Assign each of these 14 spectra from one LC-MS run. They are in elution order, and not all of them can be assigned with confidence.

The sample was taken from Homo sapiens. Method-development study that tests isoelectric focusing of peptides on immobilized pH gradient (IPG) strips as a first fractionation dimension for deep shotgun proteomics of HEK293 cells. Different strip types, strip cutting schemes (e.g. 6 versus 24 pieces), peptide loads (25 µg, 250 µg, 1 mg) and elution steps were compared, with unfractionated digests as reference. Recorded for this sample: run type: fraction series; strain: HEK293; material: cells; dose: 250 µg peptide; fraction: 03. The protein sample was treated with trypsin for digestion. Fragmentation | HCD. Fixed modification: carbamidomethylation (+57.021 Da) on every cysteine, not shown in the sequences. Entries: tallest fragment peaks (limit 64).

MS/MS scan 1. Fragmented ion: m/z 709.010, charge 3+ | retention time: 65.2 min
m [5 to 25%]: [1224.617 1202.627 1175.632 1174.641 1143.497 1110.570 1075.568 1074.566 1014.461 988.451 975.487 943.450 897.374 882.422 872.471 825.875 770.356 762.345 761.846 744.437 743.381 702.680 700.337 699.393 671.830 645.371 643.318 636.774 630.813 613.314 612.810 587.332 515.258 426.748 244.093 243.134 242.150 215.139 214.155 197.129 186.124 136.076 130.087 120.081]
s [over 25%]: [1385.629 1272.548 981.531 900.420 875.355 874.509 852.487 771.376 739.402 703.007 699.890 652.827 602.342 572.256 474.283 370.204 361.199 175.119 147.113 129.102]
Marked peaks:
175.119: y_1
361.199: y_2
474.283: y_3
602.342: y_4
739.402: y_5
370.204: y_5^2
852.487: y_6
426.748: y_6^2
981.531: y_7
1110.570: y_8
1224.617: y_9
612.810: y_9^2
515.258: b_4
643.318: b_5
700.337: b_6
771.376: b_7
900.420: b_8
1014.461: b_9
1143.497: b_10
572.256: b_10^2
1272.548: b_11
636.774: b_11^2
1385.629: b_12
761.846: b_13^2
825.875: b_14^2
882.422: b_15^2
743.381: a_7
702.680: precursor-18^3
703.007: precursor-17^3
214.155: internal-QL-28
215.139: internal-EL-28
242.150: internal-QL
243.134: internal-EL
244.093: internal-EN
613.314: y_9^2 13C
762.345: b_13^2 13C
Match: TRQEQGAENEELHQLWR with an M+1 precursor [90%]
Matched intensity: 66%
Protein's organism: Homo sapiens

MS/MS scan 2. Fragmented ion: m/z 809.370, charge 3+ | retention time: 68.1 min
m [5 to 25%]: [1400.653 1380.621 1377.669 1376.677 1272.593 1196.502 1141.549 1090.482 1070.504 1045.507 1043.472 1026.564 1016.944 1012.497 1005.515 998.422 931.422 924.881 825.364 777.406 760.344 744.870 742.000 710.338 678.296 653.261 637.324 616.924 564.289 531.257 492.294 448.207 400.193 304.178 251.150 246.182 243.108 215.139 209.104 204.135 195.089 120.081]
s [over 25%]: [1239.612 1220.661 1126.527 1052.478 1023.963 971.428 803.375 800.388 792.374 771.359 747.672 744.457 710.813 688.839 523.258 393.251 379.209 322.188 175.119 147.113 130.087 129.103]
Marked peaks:
147.113: y_1
246.182: y_2
393.251: y_3
637.324: y_5
1045.507: y_8
523.258: y_8^2
710.813: y_11^2
931.422: y_15^2
1023.963: y_17^2
1052.478: y_18^2
747.672: y_19^3
322.188: b_3
379.209: b_4
564.289: b_6
777.406: b_8
1005.515: b_10
1380.621: b_13
1016.944: b_18^2
1090.482: b_19^2
129.103: y_1-18
130.087: y_1-17
1043.472: y_18-18^2
304.178: b_3-18
803.375: precursor-17^3
195.089: internal-HG
209.104: internal-AH
243.108: internal-GGQ
120.081: Imm-F
Match: LAHGGQVNLDMEDHRDEDFVK with an M+1 precursor [90%]
Matched intensity: 54%
Protein's organism: Homo sapiens

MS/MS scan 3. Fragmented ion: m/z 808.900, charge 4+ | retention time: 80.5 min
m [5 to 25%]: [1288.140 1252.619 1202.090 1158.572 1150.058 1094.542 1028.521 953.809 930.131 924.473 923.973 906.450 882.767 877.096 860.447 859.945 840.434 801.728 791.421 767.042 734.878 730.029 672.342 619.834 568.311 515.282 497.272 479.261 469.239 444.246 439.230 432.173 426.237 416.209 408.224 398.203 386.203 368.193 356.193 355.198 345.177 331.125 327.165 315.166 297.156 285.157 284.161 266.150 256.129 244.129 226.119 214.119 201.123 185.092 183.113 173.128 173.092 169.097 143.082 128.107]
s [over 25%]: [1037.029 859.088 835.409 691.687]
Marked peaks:
672.342: y_6
840.434: y_8
619.834: y_11^2
734.878: y_13^2
791.421: y_14^2
859.945: y_15^2
923.973: y_16^2
1037.029: y_18^2
691.687: y_18^3
1094.542: y_19^2
730.029: y_19^3
1158.572: y_20^2
1202.090: y_21^2
801.728: y_21^3
1252.619: y_22^2
835.409: y_22^3
1288.140: y_23^2
859.088: y_23^3
882.767: y_24^3
906.450: y_25^3
930.131: y_26^3
953.809: y_27^3
201.123: b_2
444.246: b_5
515.282: b_6
1028.521: y_18-17^2
1150.058: y_20-17^2
183.113: b_2-18
284.161: b_3-18
355.198: b_4-18
426.237: b_5-18
497.272: b_6-18
568.311: b_7-18
173.128: a_2
143.082: internal-AA
169.097: internal-PA
173.092: internal-TA
214.119: internal-AAA
226.119: internal-APG
244.129: internal-TAA
256.129: internal-PGT
266.150: internal-PAP
285.157: internal-AAAA
315.166: internal-TAAA
327.165: internal-APGT
331.125: internal-SQD
345.177: internal-TTAA
432.173: internal-TSQD
860.447: y_15^2 13C
924.473: y_16^2 13C
Match: VTTAAAAAATSQDPEQHLTELREPAPGTNQR with an M+1 precursor [90%]
Matched intensity: 87%
Protein's organism: Homo sapiens

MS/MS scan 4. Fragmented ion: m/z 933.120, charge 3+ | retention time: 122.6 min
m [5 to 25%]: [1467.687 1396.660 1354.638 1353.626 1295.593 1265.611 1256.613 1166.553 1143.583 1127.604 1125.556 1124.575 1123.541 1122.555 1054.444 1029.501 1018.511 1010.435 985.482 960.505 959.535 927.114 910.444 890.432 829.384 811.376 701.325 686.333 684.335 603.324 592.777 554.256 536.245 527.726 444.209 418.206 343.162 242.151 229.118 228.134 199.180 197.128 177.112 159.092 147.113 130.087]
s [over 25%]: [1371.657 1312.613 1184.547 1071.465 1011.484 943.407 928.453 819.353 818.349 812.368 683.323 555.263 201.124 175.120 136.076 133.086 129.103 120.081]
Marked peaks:
175.120: y_1
418.206: y_3
555.263: y_4
683.323: y_5
812.368: y_6
943.407: y_7
1071.465: y_8
1184.547: y_9
592.777: y_9^2
1312.613: y_10
229.118: b_2
554.256: b_5
701.325: b_6
829.384: b_7
928.453: b_8
1029.501: b_9
1371.657: b_12
686.333: b_12^2
1054.444: y_8-17
527.726: y_8-17^2
1295.593: y_10-17
811.376: b_7-18
910.444: b_8-18
1011.484: b_9-18
1124.575: b_10-18
1125.556: b_10-17
1354.638: b_12-17
201.124: a_2
927.114: precursor-17^3
228.134: internal-QV
242.151: internal-IQ
343.162: internal-LND
444.209: internal-TLND
120.081: Imm-F
Match: EVTSHFQVTLNDIQLQMEQHNER with an M+1 precursor [90%]
Matched intensity: 58%
Protein's organism: Homo sapiens

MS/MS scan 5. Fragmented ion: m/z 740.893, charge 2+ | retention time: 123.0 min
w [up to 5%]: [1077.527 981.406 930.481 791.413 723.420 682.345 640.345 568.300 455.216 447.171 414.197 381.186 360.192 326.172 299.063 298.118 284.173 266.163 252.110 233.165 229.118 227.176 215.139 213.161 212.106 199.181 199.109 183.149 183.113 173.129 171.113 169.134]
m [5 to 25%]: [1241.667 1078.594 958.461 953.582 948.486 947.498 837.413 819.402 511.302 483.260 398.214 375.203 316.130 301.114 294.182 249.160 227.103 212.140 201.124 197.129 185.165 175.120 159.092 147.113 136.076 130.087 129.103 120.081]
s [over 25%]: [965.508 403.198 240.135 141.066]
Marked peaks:
147.113: y_1
284.173: y_2
398.214: y_3
511.302: y_4
640.345: y_5
965.508: y_8
483.260: y_8^2
1078.594: y_9
1241.667: y_10
141.066: b_1
240.135: b_2
403.198: b_3
129.103: y_1-18
130.087: y_1-17
266.163: y_2-18
381.186: y_3-17
947.498: y_8-18
948.486: y_8-17
212.140: a_2
375.203: a_3
199.109: internal-PE-28
201.124: internal-EV-28
227.103: internal-PE
229.118: internal-EV
252.110: internal-NH
326.172: internal-PEV
455.216: internal-PEVE
568.300: internal-PEVEL
682.345: internal-PEVELN
136.076: Imm-Y
Match: [Carbamyl]-PVYIPEVELNHK [99%]
Matched intensity: 71%
Protein's organism: Homo sapiens

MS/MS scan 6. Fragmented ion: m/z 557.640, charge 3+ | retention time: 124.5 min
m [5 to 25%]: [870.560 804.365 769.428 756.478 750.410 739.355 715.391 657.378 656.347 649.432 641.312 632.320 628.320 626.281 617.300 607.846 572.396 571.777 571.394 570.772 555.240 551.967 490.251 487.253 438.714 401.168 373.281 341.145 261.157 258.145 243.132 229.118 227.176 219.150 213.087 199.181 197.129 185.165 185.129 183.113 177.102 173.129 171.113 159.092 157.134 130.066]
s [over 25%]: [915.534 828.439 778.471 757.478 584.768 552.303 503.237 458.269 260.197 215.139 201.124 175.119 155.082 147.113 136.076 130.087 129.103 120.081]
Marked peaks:
147.113: y_1
260.197: y_2
373.281: y_3
649.432: y_5
778.471: y_6
915.534: y_7
458.269: y_7^2
607.846: y_10^2
657.378: y_11^2
750.410: y_13^2
129.103: y_1-18
130.087: y_1-17
341.145: b_3-17
555.240: b_5-17
626.281: b_6-17
438.714: b_8-17^2
503.237: b_9-17^2
584.768: b_10-17^2
641.312: b_11-17^2
551.967: precursor-17^3
401.168: internal-ADVD
136.076: Imm-Y
552.303: precursor-17^3 13C
Match: [Carbamyl]-KADVDAIHEYLLLK [99%]
Matched intensity: 45%
Protein's organism: Homo sapiens

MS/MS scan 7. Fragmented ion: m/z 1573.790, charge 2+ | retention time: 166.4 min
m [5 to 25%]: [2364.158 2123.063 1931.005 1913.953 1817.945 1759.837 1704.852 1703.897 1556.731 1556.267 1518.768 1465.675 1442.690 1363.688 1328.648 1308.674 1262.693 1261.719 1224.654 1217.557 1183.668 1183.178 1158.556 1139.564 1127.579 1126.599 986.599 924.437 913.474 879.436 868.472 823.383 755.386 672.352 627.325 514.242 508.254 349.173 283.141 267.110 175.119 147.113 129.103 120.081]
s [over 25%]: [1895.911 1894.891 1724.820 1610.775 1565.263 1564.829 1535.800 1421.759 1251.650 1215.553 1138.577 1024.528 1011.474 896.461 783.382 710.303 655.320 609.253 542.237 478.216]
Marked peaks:
147.113: y_1
349.173: y_3
478.216: y_4
609.253: y_5
710.303: y_6
823.383: y_7
924.437: y_8
1011.474: y_9
1158.556: y_10
1215.553: y_11
1328.648: y_12
1442.690: y_13
1610.775: y_15
1724.820: y_16
542.237: b_4
655.320: b_5
783.382: b_6
896.461: b_7
1024.528: b_8
1138.577: b_9
1251.650: b_10
1308.674: b_11
1421.759: b_12
1535.800: b_13
1703.897: b_15
1817.945: b_16
1931.005: b_17
129.103: y_1-18
879.436: b_7-17
1518.768: b_13-17
514.242: a_4
627.325: a_5
755.386: a_6
868.472: a_7
267.110: internal-EH
283.141: internal-NPA
508.254: internal-QEHL
120.081: Imm-F
Match: FQEHLQLQNLGINPANIGFSTLTMESDK with an M+1 precursor [90%]
Matched intensity: 76%
Protein's organism: Homo sapiens

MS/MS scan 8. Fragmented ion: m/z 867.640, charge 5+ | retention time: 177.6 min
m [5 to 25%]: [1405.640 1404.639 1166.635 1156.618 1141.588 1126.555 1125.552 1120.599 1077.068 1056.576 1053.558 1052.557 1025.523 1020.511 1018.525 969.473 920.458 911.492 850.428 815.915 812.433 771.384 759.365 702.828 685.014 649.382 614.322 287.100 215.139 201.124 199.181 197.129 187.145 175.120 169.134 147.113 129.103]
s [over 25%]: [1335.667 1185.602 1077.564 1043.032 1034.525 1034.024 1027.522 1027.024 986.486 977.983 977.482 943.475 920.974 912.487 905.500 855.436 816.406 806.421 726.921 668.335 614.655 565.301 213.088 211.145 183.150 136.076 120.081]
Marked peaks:
147.113: y_1
565.301: y_5
850.428: y_8
1404.639: y_13
702.828: y_13^2
759.365: y_14^2
815.915: y_15^2
920.974: y_17^2
614.322: y_17^3
1027.024: y_19^2
685.014: y_19^3
1020.511: y_28^3
806.421: b_14^2
986.486: b_17^2
1043.032: b_18^2
129.103: y_1-18
969.473: y_18-18^2
855.436: b_15-17^2
920.458: b_16-18^2
977.482: b_17-18^2
977.983: b_17-17^2
1034.024: b_18-18^2
1034.525: b_18-17^2
169.134: internal-PV-28
183.150: internal-PI-28
187.145: internal-LT-28
197.129: internal-PV
211.145: internal-PI
213.088: internal-PD
215.139: internal-LT
136.076: Imm-Y
614.655: y_17^3 13C
1027.522: y_19^2 13C
1405.640: y_13 13C
Match: EPILNIHDLTQIHSDMNLPVPDPILLTNSHDGLDGPTYK with an M+1 precursor [85%]
Matched intensity: 63%
Protein's organism: Homo sapiens

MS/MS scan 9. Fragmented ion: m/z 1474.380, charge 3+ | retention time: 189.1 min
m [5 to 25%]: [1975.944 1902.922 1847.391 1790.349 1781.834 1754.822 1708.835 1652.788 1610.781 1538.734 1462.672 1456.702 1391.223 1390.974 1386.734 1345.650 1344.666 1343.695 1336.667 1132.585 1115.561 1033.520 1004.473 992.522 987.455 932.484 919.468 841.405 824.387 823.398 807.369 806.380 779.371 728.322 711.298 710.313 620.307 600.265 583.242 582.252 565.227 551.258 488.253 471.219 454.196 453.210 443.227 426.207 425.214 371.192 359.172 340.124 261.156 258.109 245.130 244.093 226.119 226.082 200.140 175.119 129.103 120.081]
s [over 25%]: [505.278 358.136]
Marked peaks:
261.156: y_2
505.278: y_4
620.307: y_5
806.380: y_6
919.468: y_7
1033.520: y_8
1132.585: y_9
1336.667: y_11
1538.734: y_13
1652.788: y_15
1610.781: y_29^2
1708.835: y_31^2
1790.349: y_32^2
244.093: b_2
358.136: b_3
471.219: b_4
600.265: b_5
728.322: b_6
841.405: b_7
1004.473: b_8
129.103: y_1-18
488.253: y_4-17
1115.561: y_9-17
1781.834: y_32-17^2
226.082: b_2-18
340.124: b_3-18
453.210: b_4-18
454.196: b_4-17
582.252: b_5-18
583.242: b_5-17
710.313: b_6-18
711.298: b_6-17
823.398: b_7-18
824.387: b_7-17
987.455: b_8-17
443.227: a_4
245.130: internal-PF
258.109: internal-EQ
359.172: internal-PFN
371.192: internal-IEQ
120.081: Imm-F
Match: ENNIEQIYPVNAISFHNIHNTFATGGSDGFVNIWDPFNK with an M+1 precursor [90%]
Matched intensity: 77%
Protein's organism: Homo sapiens

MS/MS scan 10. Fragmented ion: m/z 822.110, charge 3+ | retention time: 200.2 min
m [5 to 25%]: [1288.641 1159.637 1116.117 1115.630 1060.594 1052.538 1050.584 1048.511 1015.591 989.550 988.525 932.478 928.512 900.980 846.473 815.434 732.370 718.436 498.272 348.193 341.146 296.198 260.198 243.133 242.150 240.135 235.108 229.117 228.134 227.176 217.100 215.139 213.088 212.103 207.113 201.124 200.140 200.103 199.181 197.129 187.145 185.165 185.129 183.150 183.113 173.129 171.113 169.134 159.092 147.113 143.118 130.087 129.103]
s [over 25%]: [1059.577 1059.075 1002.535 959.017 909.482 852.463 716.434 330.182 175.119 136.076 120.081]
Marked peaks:
175.119: y_1
716.434: y_6
928.512: y_8
852.463: y_14^2
909.482: y_15^2
959.017: y_16^2
1002.535: y_17^2
1059.075: y_18^2
235.108: b_2
348.193: b_3
217.100: b_2-18
330.182: b_3-18
207.113: a_2
169.134: internal-PV-28
173.129: internal-SL-28
183.113: internal-SL-18
197.129: internal-PV
199.181: internal-LL-28
201.124: internal-SL
212.103: internal-NP
213.088: internal-PD
227.176: internal-LL
229.117: internal-VE
120.081: Imm-F
1059.577: y_18^2 13C
Match: FSLLSVNPVEFFRPDISLLDR [90%]
Matched intensity: 65%
Protein's organism: Homo sapiens

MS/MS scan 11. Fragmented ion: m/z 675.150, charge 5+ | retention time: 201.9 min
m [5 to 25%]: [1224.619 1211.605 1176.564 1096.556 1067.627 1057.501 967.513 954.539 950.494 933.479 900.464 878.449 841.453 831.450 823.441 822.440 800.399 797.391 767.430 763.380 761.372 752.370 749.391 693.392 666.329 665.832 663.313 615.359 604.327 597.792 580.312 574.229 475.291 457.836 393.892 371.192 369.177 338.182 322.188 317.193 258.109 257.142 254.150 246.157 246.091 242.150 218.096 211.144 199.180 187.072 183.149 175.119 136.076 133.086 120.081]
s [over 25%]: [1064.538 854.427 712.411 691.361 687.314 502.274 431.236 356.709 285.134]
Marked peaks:
175.119: y_1
246.157: y_2
317.193: y_3
431.236: y_4
502.274: y_5
615.359: y_6
712.411: y_7
356.709: y_7^2
841.453: y_8
954.539: y_9
1067.627: y_10
767.430: y_14^2
967.513: y_18^2
187.072: b_2
597.792: b_11^2
663.313: b_12^2
823.441: y_8-18
369.177: b_4-18
1176.564: b_11-18
761.372: b_14-18^2
797.391: b_15-17^2
183.149: internal-PL-28
211.144: internal-PL
258.109: internal-QE
322.188: internal-ALH
338.182: internal-ISH
Match: EGISQEALHTQMLTAVQ[Deamidated]EISHLIEPLANAAR [75%] or EGISQEALHTQMLTAVQEISHLIEPLANAAR with an M+1 precursor [25%]
Deamidation and a 13C precursor both add about 1 Da.
Protein's organism: Homo sapiens

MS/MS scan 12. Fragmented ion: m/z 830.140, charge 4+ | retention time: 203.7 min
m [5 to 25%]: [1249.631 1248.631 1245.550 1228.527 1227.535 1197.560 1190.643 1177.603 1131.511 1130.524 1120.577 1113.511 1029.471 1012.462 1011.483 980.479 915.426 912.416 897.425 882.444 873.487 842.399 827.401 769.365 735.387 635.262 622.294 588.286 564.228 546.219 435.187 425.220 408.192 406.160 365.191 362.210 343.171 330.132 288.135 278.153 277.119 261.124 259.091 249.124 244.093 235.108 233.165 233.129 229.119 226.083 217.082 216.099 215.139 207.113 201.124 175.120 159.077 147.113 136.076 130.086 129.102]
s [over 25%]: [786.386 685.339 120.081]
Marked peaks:
147.113: y_1
278.153: y_2
425.220: y_3
588.286: y_4
685.339: y_5
343.171: y_5^2
786.386: y_6
915.426: y_7
1029.471: y_8
1130.524: y_9
1245.550: y_10
159.077: b_2
435.187: b_4
564.228: b_5
635.262: b_6
842.399: b_15^2
129.102: y_1-18
130.086: y_1-17
261.124: y_2-17
408.192: y_3-17
769.365: y_6-17
897.425: y_7-18
1012.462: y_8-17
1113.511: y_9-17
1227.535: y_10-18
1228.527: y_10-17
288.135: b_3-18
546.219: b_5-18
201.124: internal-LD-28
207.113: internal-SF-28
216.099: internal-TN
217.082: internal-DT
226.083: internal-NE-18
229.119: internal-LD
235.108: internal-SF
244.093: internal-NE
249.124: internal-FE-28
259.091: internal-EE
277.119: internal-FE
330.132: internal-EEA
365.191: internal-INH
406.160: internal-FEE
120.081: Imm-F
136.076: Imm-Y
Match: ASFEEASNQLINHIEQFLDTNETPYFMK with an M+1 precursor [75%] or ASFEEASNQLINHIEQ[Deamidated]FLDTNETPYFMK [5%]
Deamidation and a 13C precursor both add about 1 Da.

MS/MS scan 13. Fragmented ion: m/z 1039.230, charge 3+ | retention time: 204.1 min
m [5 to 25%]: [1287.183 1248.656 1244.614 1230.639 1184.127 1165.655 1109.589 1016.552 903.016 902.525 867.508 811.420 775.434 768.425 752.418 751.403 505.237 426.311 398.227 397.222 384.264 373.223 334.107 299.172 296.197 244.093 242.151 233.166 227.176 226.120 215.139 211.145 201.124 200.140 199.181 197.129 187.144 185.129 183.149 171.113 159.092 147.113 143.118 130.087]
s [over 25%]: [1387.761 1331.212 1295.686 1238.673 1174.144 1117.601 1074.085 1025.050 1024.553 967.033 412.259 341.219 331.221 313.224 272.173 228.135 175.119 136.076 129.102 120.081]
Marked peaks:
175.119: y_1
331.221: y_2
967.033: y_18^2
1024.553: y_19^2
1074.085: y_20^2
1117.601: y_21^2
1174.144: y_22^2
1238.673: y_23^2
1295.686: y_24^2
1331.212: y_25^2
171.113: b_2
228.135: b_3
341.219: b_4
768.425: b_8
1287.183: y_24-17^2
751.403: b_8-17
143.118: a_2
200.140: a_3
313.224: a_4
185.129: internal-LA
199.181: internal-IL-28
201.124: internal-LS
227.176: internal-IL
242.151: internal-AAV
244.093: internal-NE
299.172: internal-LAN
412.259: internal-ILAN
1025.050: y_19^2 13C
Match: IGGILANELSVDEAALHAAVIAINEAIDRR with an M+1 precursor [90%]
Matched intensity: 60%
Protein's organism: Homo sapiens

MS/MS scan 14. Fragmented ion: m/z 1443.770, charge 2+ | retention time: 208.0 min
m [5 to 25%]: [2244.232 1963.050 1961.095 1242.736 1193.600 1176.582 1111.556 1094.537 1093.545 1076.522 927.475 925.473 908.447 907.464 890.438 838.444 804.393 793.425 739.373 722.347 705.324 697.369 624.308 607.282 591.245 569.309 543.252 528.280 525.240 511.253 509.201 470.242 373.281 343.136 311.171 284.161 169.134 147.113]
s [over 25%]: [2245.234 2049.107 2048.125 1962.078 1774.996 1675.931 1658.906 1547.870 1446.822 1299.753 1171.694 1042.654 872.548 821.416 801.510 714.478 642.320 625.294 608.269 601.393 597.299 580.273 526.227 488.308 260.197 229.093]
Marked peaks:
147.113: y_1
260.197: y_2
373.281: y_3
488.308: y_4
601.393: y_5
714.478: y_6
801.510: y_7
872.548: y_8
1042.654: y_10
1171.694: y_11
1242.736: y_12
1299.753: y_13
1446.822: y_14
1547.870: y_15
1675.931: y_16
1774.996: y_17
2048.125: y_19
2244.232: y_21
528.280: b_5
642.320: b_6
739.373: b_7
838.444: b_8
925.473: b_9
1111.556: b_10
1658.906: y_16-17
511.253: b_5-17
624.308: b_6-18
625.294: b_6-17
722.347: b_7-17
821.416: b_8-17
907.464: b_9-18
908.447: b_9-17
1093.545: b_10-18
1094.537: b_10-17
1193.600: b_11-17
229.093: internal-NN
284.161: internal-PVS
311.171: internal-NPV
343.136: internal-NNN
470.242: internal-PVSW
569.309: internal-PVSWV
697.369: internal-PVSWVQ
2245.234: y_21 13C
Match: VSLNNNPVSWVQTFGAEGLASLLDILK with an M+1 precursor [90%]
Matched intensity: 74%
Protein's organism: Homo sapiens